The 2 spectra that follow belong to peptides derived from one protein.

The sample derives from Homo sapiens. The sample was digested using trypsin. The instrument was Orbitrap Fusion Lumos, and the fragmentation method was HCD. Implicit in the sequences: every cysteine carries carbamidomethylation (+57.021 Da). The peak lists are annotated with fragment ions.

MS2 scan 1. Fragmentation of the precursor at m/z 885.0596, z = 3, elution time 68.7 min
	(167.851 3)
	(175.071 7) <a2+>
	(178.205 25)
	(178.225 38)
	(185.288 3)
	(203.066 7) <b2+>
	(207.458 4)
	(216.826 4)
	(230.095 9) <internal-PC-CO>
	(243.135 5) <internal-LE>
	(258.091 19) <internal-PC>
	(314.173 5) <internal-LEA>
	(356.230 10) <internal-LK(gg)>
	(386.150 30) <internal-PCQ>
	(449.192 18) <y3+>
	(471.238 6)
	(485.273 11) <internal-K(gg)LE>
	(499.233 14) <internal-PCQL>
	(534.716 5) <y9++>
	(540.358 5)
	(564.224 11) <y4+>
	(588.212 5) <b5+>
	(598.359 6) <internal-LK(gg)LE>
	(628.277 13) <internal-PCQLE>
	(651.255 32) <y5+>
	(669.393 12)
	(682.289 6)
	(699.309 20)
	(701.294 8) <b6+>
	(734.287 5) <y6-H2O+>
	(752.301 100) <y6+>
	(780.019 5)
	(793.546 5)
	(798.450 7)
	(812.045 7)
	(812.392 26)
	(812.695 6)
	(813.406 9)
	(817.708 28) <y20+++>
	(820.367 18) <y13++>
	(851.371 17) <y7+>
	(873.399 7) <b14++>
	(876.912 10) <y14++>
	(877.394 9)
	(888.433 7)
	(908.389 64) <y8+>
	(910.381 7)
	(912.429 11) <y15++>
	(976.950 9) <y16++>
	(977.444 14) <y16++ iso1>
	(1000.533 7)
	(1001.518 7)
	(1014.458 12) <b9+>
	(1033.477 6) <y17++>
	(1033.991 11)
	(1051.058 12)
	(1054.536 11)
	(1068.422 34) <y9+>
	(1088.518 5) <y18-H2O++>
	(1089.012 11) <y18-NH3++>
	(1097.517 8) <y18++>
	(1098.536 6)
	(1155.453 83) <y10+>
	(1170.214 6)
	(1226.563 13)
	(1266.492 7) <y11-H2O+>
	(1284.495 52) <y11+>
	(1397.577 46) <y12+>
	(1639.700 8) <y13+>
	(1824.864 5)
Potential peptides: {"DSPCQLEALK(gg)LESCGVTSDNCR": 0.99}

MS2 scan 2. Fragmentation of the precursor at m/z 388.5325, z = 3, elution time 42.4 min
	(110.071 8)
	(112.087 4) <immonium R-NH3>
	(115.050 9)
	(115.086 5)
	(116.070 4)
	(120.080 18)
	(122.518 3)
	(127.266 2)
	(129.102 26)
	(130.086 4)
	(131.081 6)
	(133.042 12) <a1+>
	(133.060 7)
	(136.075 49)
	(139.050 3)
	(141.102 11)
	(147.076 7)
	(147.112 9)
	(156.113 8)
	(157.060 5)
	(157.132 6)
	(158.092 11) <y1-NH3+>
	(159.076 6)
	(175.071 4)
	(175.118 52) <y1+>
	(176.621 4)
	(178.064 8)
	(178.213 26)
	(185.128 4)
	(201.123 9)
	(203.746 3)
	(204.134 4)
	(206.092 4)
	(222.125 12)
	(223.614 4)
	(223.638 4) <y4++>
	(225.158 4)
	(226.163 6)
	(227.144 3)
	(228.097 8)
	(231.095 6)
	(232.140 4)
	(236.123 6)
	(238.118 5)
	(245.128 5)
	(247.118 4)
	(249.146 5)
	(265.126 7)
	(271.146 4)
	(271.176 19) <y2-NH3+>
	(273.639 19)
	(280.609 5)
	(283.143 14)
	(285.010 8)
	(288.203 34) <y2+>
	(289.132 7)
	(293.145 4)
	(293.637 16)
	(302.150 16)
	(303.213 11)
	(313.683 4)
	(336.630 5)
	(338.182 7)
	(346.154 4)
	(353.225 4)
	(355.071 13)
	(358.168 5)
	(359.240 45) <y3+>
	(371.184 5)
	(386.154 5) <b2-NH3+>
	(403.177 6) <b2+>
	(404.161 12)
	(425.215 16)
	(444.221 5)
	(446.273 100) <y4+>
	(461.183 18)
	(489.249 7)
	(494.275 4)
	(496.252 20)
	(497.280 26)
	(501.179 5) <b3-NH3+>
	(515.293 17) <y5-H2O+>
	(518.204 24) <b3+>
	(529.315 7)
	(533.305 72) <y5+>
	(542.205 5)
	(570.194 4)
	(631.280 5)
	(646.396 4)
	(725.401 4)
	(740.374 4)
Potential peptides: {"CK(gg)DISSALR": 0.99}

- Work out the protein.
  Ribonuclease inhibitor (RNH1, P13489).

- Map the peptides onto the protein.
  CKDISSALR (45-53), DSPCQLEALKLESCGVTSDNCR (196-217).

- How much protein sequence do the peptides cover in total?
  7% of the sequence (31 out of 461 residues).